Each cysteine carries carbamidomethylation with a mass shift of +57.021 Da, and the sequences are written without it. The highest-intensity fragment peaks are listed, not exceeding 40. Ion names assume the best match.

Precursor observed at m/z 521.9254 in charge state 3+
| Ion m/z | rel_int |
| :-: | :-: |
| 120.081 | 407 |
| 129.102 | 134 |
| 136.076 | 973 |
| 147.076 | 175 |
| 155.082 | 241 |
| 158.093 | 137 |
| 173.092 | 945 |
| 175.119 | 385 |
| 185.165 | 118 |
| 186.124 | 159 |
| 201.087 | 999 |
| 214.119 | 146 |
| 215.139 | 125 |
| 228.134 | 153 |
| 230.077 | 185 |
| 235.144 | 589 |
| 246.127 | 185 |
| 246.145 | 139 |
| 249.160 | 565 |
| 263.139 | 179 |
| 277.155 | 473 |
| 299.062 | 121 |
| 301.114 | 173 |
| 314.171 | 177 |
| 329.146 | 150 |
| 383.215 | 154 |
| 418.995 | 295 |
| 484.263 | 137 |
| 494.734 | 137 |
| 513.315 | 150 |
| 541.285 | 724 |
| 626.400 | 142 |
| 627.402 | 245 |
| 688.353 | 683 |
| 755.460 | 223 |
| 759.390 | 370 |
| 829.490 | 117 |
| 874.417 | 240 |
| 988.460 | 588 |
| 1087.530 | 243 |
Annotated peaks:
y1	175.12
y3	383.22
y4	484.26
y5	541.29
y6	688.35
y7	759.39
y8	874.42
y9	988.46
y9 2+	494.73
y10	1087.53
b2	201.09
b3	314.17
y1-NH3	158.09
a2	173.09
int. VN-CO	186.12
int. VN	214.12
int. ND	230.08
int. YV-CO	235.14
int. IY-CO	249.16
int. YV	263.14
int. IY	277.16
int. NDA	301.11
int. VND	329.15
F immonium	120.08
Y immonium	136.08
Call: AEIYVNDAFGTAHR
ID confidence: 99%
Close rivals: nothing close
Modified residues: none; Chemical formula: C69H102N20O22; Monoisotopic mass: 1562.7478 Da; Mass error: +4.2 ppm; Bonds covered: 11 of 13; From protein: Phosphoglycerate kinase (pgk, A3DBQ0); Location: 142-155; Taxon: Acetivibrio thermocellus; Observed mass: 1562.754 Da; Peptide ends: one end was not made by the enzyme; Order not fixed by the main ion series: A1-E2, A12-H13

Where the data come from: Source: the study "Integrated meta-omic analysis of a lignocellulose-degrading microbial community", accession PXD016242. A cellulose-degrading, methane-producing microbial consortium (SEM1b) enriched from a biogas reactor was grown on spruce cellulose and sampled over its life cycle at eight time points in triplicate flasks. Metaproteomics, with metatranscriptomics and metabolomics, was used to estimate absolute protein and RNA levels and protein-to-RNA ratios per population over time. Sample details: organism: SEM1b microbial consortium (Ruminiclostridium thermocellum, Coprothermobacter proteolyticus, Methanothermobacter thermautotrophicus and others); material: cells from culture; medium: spruce cellulose medium; time: 38 h. For digestion, trypsin was used. Measured on Q Exactive (HCD).